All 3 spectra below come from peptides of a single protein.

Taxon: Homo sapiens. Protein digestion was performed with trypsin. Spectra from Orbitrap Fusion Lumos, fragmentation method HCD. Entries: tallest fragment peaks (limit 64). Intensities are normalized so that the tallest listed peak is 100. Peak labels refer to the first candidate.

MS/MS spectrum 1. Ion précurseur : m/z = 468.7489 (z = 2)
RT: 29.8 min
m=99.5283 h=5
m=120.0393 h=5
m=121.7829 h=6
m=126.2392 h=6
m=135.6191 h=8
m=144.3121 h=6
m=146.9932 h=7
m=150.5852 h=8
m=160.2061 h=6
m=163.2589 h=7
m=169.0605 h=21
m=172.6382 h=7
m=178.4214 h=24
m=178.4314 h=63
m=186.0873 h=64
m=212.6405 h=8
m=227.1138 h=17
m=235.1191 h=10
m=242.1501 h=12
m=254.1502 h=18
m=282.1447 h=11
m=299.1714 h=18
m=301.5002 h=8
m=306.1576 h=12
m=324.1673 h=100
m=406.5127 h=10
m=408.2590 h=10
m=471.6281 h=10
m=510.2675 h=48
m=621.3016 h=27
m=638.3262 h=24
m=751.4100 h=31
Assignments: 227.1138 [y2]; 324.1673 [y3]; 510.2675 [y5]; 638.3262 [y6]; 751.4100 [y7]; 186.0873 [b2]; 299.1714 [b3]; 306.1576 [y3-H2O]; 621.3016 [y6-NH3]; 169.0605 [b2-NH3]; 282.1447 [b3-NH3]; 235.1191 [PH internal]; 242.1501 [LQ internal]
Putative peptide: ANLQSVPHA (99%)

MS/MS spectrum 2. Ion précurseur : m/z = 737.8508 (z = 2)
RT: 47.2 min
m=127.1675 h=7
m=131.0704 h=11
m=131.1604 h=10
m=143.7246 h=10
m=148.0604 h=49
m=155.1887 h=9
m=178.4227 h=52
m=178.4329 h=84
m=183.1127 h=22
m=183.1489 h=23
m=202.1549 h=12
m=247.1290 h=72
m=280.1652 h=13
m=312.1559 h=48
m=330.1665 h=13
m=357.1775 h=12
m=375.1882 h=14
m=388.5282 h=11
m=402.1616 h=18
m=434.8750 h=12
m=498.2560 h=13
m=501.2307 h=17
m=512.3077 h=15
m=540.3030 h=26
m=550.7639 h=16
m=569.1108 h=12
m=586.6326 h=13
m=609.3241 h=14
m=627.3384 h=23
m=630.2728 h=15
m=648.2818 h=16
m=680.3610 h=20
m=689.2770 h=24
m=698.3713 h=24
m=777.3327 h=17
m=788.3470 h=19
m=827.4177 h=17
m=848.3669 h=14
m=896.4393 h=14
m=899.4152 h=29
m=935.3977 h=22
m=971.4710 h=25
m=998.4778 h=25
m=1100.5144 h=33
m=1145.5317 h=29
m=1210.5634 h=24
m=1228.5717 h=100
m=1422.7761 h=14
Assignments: 148.0604 [y1]; 247.1290 [y2]; 375.1882 [y3]; 648.2818 [y6]; 777.3327 [y7]; 848.3669 [y8]; 935.3977 [y9]; 1145.5317 [y11]; 330.1665 [b3]; 540.3030 [b5]; 627.3384 [b6]; 698.3713 [b7]; 827.4177 [b8]; 971.4710 [b10]; 1100.5144 [b11]; 1228.5717 [b12]; 357.1775 [y3-H2O]; 630.2728 [y6-H2O]; 183.1127 [b2-H2O]; 312.1559 [b3-H2O]; 609.3241 [b6-H2O]; 680.3610 [b7-H2O]; 896.4393 [b9-H2O]; 1210.5634 [b12-H2O]; 512.3077 [a5]; 402.1616 [SGEQ internal]; 498.2560 [PISAE internal]
Putative peptide: VTEPISAESGEQVE (99%)

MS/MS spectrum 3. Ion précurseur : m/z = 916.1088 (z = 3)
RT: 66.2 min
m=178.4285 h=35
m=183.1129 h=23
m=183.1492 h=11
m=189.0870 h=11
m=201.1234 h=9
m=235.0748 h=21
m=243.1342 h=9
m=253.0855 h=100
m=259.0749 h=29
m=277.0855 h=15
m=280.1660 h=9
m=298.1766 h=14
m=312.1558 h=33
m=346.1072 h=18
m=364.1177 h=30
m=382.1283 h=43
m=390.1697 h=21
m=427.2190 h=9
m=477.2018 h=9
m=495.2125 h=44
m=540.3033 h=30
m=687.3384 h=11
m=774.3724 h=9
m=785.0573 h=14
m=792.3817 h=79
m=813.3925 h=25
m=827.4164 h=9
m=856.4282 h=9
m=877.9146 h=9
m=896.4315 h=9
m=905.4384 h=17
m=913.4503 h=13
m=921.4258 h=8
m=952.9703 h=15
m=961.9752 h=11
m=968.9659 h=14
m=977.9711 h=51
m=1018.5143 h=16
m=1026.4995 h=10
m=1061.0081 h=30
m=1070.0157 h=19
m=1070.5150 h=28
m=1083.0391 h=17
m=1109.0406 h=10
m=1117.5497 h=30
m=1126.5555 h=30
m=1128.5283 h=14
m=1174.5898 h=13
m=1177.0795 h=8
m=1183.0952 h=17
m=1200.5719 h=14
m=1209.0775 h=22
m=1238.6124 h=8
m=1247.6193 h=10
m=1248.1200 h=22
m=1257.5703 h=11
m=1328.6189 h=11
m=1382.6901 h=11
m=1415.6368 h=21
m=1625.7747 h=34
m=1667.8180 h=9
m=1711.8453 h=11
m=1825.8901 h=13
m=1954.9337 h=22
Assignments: 253.0855 [y2]; 382.1283 [y3]; 495.2125 [y4]; 792.3817 [y7]; 921.4258 [y8]; 1209.0775 [y22^2]; 201.1234 [b2]; 427.2190 [b4]; 540.3033 [b5]; 827.4164 [b8]; 1711.8453 [b16]; 856.4282 [b16^2]; 1825.8901 [b17]; 913.4503 [b17^2]; 1954.9337 [b18]; 977.9711 [b18^2]; 1026.4995 [b19^2]; 1070.0157 [b20^2]; 1126.5555 [b21^2]; 1183.0952 [b22^2]; 1247.6193 [b23^2]; 189.0870 [y2-CH4SO]; 235.0748 [y2-H2O]; 364.1177 [y3-H2O]; 477.2018 [y4-H2O]; 774.3724 [y7-H2O]; 1177.0795 [y22-CH4SO^2]; 1200.5719 [y22-NH3^2]; 183.1129 [b2-H2O]; 312.1558 [b3-H2O]; 896.4315 [b9-H2O]; 968.9659 [b18-H2O^2]; 1061.0081 [b20-H2O^2]; 1117.5497 [b21-H2O^2]; 1174.5898 [b22-NH3^2]; 1238.6124 [b23-H2O^2]; 243.1342 [LE internal]; 259.0749 [EM(ox)-H2O internal]; 277.0855 [EM(ox) internal]; 280.1660 [PIS-H2O internal]; 298.1766 [PIS internal]; 390.1697 [LEM(ox) internal]; 687.3384 [PSILEM(ox) internal]; 1070.5150 [b20^2 iso1]; 1248.1200 [b23^2 iso1]
Putative peptide: VTEPISAESGEQVERVNEPSILEM(ox)S (99%)

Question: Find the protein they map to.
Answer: Apolipoprotein L1 (APOL1, O14791).

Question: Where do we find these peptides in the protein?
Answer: ANLQSVPHA (291-299), VTEPISAESGEQVE (306-319), VTEPISAESGEQVERVNEPSILEMS (306-330).

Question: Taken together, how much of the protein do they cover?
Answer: The covered part amounts to 34 of 398 residues (9%).